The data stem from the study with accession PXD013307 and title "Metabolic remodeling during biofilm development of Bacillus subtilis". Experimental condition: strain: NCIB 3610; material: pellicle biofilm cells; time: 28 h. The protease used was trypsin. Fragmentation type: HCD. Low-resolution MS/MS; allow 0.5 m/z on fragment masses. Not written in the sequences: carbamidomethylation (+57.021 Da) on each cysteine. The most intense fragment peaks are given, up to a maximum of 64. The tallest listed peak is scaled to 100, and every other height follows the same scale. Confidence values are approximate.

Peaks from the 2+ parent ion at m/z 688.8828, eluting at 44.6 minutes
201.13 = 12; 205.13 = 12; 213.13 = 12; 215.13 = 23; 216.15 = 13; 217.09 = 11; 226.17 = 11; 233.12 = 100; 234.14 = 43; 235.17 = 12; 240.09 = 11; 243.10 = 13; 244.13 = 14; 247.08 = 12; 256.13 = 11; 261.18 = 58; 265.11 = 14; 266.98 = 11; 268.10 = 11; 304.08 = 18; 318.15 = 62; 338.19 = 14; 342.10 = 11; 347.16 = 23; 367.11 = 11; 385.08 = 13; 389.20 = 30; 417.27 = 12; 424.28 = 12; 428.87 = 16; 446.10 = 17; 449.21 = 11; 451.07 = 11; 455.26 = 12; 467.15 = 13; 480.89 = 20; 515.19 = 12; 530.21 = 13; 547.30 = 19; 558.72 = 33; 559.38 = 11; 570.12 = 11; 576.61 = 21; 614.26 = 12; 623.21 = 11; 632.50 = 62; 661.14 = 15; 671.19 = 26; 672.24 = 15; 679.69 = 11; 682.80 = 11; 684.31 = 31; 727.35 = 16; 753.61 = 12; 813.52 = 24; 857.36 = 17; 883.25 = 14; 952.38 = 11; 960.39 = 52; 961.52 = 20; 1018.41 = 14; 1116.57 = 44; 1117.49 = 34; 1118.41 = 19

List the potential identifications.
IFGVFEHTVLSK
ID confidence: near certain, 99%

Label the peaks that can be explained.
233.12 a(2) | 234.14 y(2) | 243.10 b(2)-H2O | 261.18 b(2) | 318.15 b(3) | 347.16 y(3) | 389.20 a(4) | 417.27 b(4) | 480.89 y(8)^2 | 530.21 y(9)^2 or y(5)-NH3 | 547.30 y(5) | 558.72 y(10)^2 | 632.50 y(11)^2 | 684.31 y(6) | 813.52 y(7) | 960.39 y(8) | 961.52 y(8)+i | 1116.57 y(10) | 1117.49 y(10)+i

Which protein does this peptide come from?
Homoserine O-acetyltransferase (metAA, P54167), residues 164 to 175.

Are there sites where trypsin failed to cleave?
None present.

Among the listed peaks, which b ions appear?
b2, b3 and b4.